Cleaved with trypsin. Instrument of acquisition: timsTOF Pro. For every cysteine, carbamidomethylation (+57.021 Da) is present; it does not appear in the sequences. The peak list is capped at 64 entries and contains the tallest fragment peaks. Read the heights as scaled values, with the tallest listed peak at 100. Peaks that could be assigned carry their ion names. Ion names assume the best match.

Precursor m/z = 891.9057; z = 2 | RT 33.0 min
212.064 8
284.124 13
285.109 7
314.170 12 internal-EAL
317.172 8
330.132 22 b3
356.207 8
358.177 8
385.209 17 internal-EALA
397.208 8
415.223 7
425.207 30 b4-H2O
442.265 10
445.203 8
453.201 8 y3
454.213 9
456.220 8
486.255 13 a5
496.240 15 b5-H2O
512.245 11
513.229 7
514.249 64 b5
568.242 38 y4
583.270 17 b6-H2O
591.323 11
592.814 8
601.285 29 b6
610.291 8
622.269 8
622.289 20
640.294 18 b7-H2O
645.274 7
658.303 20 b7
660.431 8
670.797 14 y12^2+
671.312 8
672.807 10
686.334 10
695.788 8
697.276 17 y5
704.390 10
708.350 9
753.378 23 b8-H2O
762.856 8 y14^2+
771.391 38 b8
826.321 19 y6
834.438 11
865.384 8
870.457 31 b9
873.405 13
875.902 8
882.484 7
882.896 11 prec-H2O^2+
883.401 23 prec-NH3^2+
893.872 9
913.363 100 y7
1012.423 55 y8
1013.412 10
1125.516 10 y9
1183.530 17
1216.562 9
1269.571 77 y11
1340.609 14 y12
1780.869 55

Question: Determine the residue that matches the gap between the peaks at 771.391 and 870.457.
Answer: The residue mass of valine (V) is 99.068, which matches the gap of 99.066.

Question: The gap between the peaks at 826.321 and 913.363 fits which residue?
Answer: The peaks are 87.042 apart, matching serine (S) with residue mass 87.032.

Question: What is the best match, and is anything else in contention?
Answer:
* EEALASGLVSEEDYDR [99%]